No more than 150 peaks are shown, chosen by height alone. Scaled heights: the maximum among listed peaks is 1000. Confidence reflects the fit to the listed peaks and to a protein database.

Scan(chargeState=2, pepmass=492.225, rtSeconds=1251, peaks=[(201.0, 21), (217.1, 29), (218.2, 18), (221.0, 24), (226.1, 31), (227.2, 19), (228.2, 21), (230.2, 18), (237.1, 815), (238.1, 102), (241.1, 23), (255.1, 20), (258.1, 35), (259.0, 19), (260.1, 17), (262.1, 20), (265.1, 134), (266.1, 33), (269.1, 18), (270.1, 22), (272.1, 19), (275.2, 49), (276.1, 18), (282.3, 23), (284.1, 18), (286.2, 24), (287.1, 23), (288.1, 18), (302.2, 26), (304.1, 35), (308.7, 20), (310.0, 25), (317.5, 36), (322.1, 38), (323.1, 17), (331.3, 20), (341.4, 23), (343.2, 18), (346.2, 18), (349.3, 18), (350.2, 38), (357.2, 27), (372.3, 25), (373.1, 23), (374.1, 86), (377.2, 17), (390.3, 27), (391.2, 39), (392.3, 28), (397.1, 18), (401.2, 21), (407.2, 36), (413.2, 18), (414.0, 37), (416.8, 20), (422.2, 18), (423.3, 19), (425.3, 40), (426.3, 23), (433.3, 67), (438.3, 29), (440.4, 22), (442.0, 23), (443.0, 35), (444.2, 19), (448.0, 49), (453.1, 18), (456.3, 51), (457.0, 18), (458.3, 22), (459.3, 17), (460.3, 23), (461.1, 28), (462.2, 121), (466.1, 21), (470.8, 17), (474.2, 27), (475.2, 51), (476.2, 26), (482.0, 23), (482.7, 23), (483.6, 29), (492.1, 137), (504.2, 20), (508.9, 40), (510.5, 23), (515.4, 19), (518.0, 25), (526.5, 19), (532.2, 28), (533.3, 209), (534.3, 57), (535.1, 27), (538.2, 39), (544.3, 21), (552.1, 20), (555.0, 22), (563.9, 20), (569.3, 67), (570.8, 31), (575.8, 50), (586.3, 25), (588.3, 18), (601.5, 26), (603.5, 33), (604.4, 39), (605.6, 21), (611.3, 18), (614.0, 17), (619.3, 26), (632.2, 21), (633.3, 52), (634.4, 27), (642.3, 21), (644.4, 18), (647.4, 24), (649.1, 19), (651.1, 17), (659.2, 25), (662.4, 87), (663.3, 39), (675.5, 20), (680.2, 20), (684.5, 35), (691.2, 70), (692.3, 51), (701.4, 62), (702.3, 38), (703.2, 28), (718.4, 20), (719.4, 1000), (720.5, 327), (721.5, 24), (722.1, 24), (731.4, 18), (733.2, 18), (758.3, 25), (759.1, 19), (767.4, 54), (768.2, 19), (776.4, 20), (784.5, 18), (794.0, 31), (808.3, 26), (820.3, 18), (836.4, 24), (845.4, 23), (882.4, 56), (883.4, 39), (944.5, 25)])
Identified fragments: 391.2 y3 +SER, 462.2 y4 +A, 533.3 y5 +A, 662.4 y6 +E, 719.4 y7 +G, 882.4 y8 +Y, 265.1 b2 +TY, 322.1 b3 +G, 680.2 b7, 286.2 y2-H2O, 374.1 y3-NH3, 237.1 a2, 534.3 y5 iso1, 663.3 y6 iso1, 720.5 y7 iso1, 883.4 y8 iso1
Call: TYGEAASER (99%)
Molecular formula: C40H62N12O17; Calculated mass: 982.4356 Da; Order not fixed by the main ion series: E8-R9

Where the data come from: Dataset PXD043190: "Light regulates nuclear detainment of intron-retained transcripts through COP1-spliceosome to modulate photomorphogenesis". This sample is of Arabidopsis thaliana origin. Sample details: genotype: DCS6 overexpression (YFP tag); treatment: immunoprecipitation bait DCS6 (YFP tag). The digesting enzyme was trypsin. Fragmentation was carried out by HCD, with Orbitrap Fusion as the instrument. Fragment masses are of low resolution, good to about 0.5 m/z.